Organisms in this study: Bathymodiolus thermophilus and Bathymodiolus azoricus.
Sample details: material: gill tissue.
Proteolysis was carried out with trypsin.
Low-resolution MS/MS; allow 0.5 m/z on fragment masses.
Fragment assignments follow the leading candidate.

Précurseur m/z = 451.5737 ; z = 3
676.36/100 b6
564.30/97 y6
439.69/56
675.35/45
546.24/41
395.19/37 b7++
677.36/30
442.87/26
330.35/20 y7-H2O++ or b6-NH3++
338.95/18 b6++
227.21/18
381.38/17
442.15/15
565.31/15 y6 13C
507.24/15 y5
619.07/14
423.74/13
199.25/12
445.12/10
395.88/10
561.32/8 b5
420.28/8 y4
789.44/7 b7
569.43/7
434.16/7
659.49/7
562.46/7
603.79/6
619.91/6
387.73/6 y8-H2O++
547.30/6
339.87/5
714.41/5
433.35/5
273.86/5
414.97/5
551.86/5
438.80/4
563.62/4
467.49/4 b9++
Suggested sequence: KFVDADIGSSVSK, very high, 99%
Chemical formula: C59H97N15O21; Share of listed intensity explained: 46%; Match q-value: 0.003; Precursor neutral mass: 1351.699 Da